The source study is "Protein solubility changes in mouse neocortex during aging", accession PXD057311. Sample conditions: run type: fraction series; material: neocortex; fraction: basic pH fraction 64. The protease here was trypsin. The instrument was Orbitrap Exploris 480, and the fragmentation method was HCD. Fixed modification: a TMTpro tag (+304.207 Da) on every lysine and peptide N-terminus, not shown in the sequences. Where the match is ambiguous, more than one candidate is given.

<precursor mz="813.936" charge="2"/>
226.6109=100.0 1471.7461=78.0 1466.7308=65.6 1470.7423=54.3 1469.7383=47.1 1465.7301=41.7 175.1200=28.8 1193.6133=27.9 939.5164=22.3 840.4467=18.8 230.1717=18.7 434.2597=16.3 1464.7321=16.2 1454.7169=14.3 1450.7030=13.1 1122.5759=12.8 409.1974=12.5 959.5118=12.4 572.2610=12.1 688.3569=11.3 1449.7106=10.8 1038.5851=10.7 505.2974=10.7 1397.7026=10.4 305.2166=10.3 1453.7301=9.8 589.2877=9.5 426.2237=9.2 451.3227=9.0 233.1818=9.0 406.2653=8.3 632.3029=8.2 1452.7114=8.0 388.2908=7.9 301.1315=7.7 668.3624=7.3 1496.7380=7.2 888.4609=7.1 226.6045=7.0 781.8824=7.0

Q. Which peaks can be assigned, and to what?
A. y1 +R (175.1200), y3 +HN (426.2237), y4 +Y (589.2877), y5 +V (688.3569), y8 +TAV (959.5118), y9 +Y (1122.5759), y10 +A (1193.6133), b1 +E (434.2597), b2 +A (505.2974), b3 +Y (668.3624), b5 +TA (840.4467), b6 +V (939.5164), b7 +V (1038.5851), y3-NH3 (409.1974), y4-NH3 (572.2610), a1 (406.2653), cleaved tag (305.2166)

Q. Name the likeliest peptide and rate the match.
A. EAYTAVVYHNR
Reliability: 0.99

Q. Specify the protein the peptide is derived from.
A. Dedicator of cytokinesis protein 7 (Dock7, Q8R1A4), residues 614 to 624.

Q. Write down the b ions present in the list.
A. b1, b2, b3, b5, b6 and b7.

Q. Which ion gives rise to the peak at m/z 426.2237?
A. m/z 426.2237: y3, the last 3 residues (HNR), charge 1+.